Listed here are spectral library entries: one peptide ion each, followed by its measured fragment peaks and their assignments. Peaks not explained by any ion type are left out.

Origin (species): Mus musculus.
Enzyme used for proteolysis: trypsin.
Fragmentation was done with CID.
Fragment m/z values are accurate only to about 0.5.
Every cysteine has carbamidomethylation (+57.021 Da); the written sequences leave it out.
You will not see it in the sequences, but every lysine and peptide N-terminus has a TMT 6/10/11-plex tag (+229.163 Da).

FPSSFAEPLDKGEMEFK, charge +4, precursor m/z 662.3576
376.2   170 = y1+,
392.3   62 = y4++,
398.3   88 = b5++,
433.9   276 = b6++,
498.3   408 = b7++,
523.2   251 = y2+,
524.2   83 = y2+ isotope,
551.3   865 = y10+++,
594.3   108 = b9-H2O++ or y11+++,
603.5   62 = b9++,
652.2   115 = y3+,
757.7   127 = y16+++,
826.6   999 = y10++,
839.6   242 = b11++,
891.0   76 = y11++,
932.9   159 = b13++,
995.2   616 = b7+,
996.3   386 = b7+ isotope
Confidence: confident

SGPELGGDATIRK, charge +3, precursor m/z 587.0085
317.2   21 = b1+,
374.1   23 = b2+,
376.2   67 = y1+,
400.4   84 = y5-H2O++,
409.3   999 = y5++,
572.3   110 = a4+,
580.1   114 = y9++,
600.2   87 = b4+,
601.1   19 = b4+ isotope,
628.3   27 = y3-NH3+,
692.2   30 = b12++,
693.4   65 = y11++,
713.3   40 = b5+,
721.8   107 = y12++,
942.4   450 = b8+
Confidence: confident

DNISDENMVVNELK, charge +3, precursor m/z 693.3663
376.3   635 = y1+,
489.4   477 = y2+,
574.8   326 = b8++,
588.2   80 = y8++,
618.3   103 = y3+,
624.4   912 = b9++,
673.9   620 = b10++,
687.5   235 = p-H2O+++,
732.3   234 = y4+,
795.4   999 = b12++,
831.5   249 = y5+,
851.7   409 = b13++,
903.4   95 = b6+,
1148.4   154 = b8+,
1247.5   87 = b9+,
1248.3   56 = b9+ isotope
Confidence: confident

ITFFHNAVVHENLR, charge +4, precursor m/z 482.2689
175.1   48 = y1+,
334.8   284 = y5++,
397.0   456 = y10+++,
402.2   177 = y3+,
433.8   148 = y7++,
438.4   430 = b5++,
444.2   68 = b2+,
446.1   184 = y11+++,
465.9   431 = b10+++,
469.2   260 = y8++,
477.9   399 = p-H2O++++,
495.2   103 = b6++ or y12+++,
509.1   234 = b11+++,
514.2   161 = y4-NH3+,
515.2   40 = y4-NH3+ isotope,
526.3   655 = y9++,
531.2   999 = y4+,
547.1   173 = b12+++,
580.4   516 = b8++,
591.2   360 = b3+,
592.2   74 = b3+ isotope,
594.9   568 = y10++,
630.0   650 = b9++,
668.2   179 = y5+ or y11++,
738.3   392 = b4+,
739.3   96 = b4+ isotope,
767.3   64 = y6+
Confidence: confident

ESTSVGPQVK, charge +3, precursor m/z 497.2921
350.7   773 = y4++,
370.6   93 = y5-NH3++ or y5-H2O++,
376.2   521 = y1+,
377.2   65 = y1+ isotope,
379.2   569 = y5++,
428.8   112 = y6++,
475.2   233 = y2+,
476.1   99 = y2+ isotope,
491.2   428 = p-H2O+++,
508.3   245 = b8++,
557.8   999 = b9++,
634.2   55 = b4+,
700.2   42 = y4+,
733.2   325 = b5+,
734.3   51 = b5+ isotope,
790.1   307 = b6+,
791.2   98 = b6+ isotope
Confidence: confident

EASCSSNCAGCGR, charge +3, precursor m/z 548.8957
340.7   90 = y6++,
359.2   24 = b1+,
382.9   100 = b5++,
392.2   83 = y3+,
397.7   153 = y7++,
417.2   203 = b6-H2O++,
426.2   43 = b6++,
441.2   101 = y8++,
449.2   550 = y4+,
450.1   74 = y4+ isotope,
474.2   146 = b7-H2O++,
483.2   83 = b7++,
484.7   58 = y9++,
520.2   482 = y5+,
542.9   228 = p-H2O+++,
563.2   999 = b8++,
564.6   33 = y10++,
598.7   320 = b9++,
627.3   128 = b10++,
677.3   107 = b4+,
680.3   252 = y6+,
707.2   132 = b11++,
764.3   108 = b5+,
794.2   139 = y7+,
795.3   22 = y7+ isotope,
851.3   81 = b6+,
965.4   55 = b7+
Confidence: confident